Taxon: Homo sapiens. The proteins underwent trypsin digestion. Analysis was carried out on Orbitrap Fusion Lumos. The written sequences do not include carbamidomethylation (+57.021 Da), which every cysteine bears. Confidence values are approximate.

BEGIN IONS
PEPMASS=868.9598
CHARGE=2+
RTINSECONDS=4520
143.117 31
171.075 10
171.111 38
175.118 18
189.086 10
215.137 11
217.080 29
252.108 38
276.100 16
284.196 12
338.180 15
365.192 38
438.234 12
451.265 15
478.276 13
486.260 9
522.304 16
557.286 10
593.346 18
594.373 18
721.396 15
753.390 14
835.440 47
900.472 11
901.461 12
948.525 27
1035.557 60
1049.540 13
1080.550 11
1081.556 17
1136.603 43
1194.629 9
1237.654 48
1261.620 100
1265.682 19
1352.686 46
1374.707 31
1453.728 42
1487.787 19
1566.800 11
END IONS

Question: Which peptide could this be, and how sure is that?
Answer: AVLTDTTSLNQAALYR (prob. 0.99)

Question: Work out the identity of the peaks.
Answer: 175.118 [y_1 +R]; 338.180 [y_2 +Y]; 451.265 [y_3 +L]; 522.304 [y_4 +A]; 593.346 [y_5 +A]; 721.396 [y_6 +Q]; 835.440 [y_7 +N]; 948.525 [y_8 +L]; 1035.557 [y_9 +S]; 1136.603 [y_10 +T]; 1237.654 [y_11 +T]; 1352.686 [y_12 +D]; 1453.728 [y_13 +T]; 1566.800 [y_14 +L]; 171.111 [b_2 +AV]; 284.196 [b_3 +L]; 143.117 [a_2]; 171.075 [internal-TS-H2O]; 189.086 [internal-TS]; 215.137 [internal-LT]; 217.080 [internal-TD]